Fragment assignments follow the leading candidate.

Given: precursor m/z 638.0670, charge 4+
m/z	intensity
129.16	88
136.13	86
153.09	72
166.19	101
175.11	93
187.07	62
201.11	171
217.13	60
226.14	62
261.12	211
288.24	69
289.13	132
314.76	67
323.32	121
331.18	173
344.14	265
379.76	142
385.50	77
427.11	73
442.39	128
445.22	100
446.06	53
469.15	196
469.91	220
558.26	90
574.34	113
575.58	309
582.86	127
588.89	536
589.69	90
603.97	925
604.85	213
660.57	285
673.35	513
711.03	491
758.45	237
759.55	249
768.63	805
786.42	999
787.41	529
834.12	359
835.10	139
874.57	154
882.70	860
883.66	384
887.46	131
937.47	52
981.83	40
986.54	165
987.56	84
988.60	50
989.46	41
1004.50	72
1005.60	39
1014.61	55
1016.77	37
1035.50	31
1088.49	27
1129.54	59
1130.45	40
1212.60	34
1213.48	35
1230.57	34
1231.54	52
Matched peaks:
  136.13 imm. Y
  166.19 y2(2+)
  175.11 y1
  331.18 y2
  442.39 b8(2+)
  574.34 b5
  575.58 y10(2+)
  588.89 y16(3+)
  603.97 y11(2+)
  660.57 y12(2+)
  673.35 b6
  711.03 y13(2+)
  758.45 a7
  759.55 y14-H2O(2+)
  768.63 y14(2+)
  786.42 b7
  787.41 b7+i
  834.12 y15(2+)
  882.70 y16(2+)
  937.47 y8
  986.54 a9
  1014.61 b9
  1035.50 y9-NH3
  1129.54 b10
  1130.45 b10+i
  1212.60 b11-H2O
  1213.48 b11-NH3
  1230.57 b11
  1231.54 y22(2+)
Sequence: SNTRDVIPMDTLGPDGYATVDRR
Probability: 99%
Alternatives: none found
Modifications: none | Monoisotopic mass: 2548.2340 Da | Precursor mass error: +1.9 ppm | Matched intensity: 68% | Organism: Mus musculus | Observed mass: 2548.239 Da | Residues whose order the peaks leave open: N2-D5, P14-D15, G16-D21

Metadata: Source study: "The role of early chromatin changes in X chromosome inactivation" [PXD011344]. The sample material stems from Mus musculus. Protease for the digest: trypsin. The spectra come from Orbitrap Fusion, and fragmentation was by HCD. Low-resolution MS/MS; allow 0.5 m/z on fragment masses.